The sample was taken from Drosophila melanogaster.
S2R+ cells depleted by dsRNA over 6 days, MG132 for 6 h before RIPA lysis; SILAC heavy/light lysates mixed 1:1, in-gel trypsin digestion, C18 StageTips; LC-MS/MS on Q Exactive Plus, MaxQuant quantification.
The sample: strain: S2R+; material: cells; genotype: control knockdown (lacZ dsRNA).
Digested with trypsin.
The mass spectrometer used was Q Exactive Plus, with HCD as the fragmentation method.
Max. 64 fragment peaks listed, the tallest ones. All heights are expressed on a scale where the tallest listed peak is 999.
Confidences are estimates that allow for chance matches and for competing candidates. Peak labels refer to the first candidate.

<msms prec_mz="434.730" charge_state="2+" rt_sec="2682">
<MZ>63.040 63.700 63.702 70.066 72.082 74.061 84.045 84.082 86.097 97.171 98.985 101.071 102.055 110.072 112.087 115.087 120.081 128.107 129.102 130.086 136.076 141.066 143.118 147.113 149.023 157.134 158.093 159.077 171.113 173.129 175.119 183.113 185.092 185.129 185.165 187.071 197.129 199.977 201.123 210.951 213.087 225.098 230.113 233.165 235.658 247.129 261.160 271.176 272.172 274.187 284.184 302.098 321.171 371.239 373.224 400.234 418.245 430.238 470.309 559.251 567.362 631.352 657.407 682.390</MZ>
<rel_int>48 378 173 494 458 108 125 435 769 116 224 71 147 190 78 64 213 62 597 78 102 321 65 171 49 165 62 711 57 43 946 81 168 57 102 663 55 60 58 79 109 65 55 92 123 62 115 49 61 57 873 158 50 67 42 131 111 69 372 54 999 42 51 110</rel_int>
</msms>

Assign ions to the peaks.
175.119  y1
274.187  y2
470.309  y4
235.658  y4++
567.362  y5
284.184  y5++
682.390  y6
187.071  b2
302.098  b3
158.093  y1-NH3
159.077  a2
185.092  int. DP-CO
197.129  int. PV
213.087  int. DP
70.066  Imm-P
72.082  Imm-V
84.045  Imm-E-H2O
102.055  Imm-E
112.087  Imm-R-NH3

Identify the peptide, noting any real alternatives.
GEDPPVVR
Confidence in the match: 98%

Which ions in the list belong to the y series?
y1, y2, y4, y5 and y6.

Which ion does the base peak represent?
The ion at m/z 567.362 is y5, corresponding to the last 5 residues (PPVVR), charge 1+.

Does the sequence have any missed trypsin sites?
None.